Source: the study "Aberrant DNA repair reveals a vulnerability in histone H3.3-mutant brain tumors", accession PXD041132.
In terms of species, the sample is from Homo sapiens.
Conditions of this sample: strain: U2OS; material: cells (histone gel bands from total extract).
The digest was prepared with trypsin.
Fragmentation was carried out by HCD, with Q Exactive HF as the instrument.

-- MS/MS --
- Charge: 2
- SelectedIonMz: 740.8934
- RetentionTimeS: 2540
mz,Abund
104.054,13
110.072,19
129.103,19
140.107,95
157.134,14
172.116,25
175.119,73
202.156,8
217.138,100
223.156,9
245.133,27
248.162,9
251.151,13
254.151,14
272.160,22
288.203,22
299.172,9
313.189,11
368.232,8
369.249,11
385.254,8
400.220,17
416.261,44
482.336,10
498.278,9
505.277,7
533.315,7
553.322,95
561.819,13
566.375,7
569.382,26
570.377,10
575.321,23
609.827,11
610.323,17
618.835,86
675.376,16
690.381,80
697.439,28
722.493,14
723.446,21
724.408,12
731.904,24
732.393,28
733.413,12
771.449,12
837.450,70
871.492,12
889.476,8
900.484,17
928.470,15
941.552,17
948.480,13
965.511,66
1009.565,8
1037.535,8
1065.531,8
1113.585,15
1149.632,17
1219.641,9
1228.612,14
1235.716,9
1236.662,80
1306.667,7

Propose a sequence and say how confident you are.
MISK[+56.0262]QFHHQLR
Confidence: probable, 90%

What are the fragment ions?
104.05	imm. M
110.07	imm. H
175.12	y1
217.14	a2
245.13	b2
254.15	internal SK[+56.0262]-H2O
272.16	internal SK[+56.0262]
288.20	y2
313.19	internal K[+56.0262]Q
400.22	internal SK[+56.0262]Q
416.26	y3
498.28	b4-H2O
553.32	y4
575.32	y8 2+
609.83	y9-H2O 2+
610.32	y9-NH3 2+
618.84	y9 2+
675.38	y10 2+
690.38	y5
837.45	y6
900.48	a7
928.47	b7
948.48	y7-NH3
965.51	y7
1037.54	a8
1065.53	b8
1149.63	y8
1219.64	y9-NH3
1236.66	y9
1306.67	b10

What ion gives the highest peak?
At m/z 217.138: a2, corresponding to the first 2 residues (MI), charge 1+, minus CO.

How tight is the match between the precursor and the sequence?
Calculation gives m/z 740.8957, hence an error of -3.1 ppm.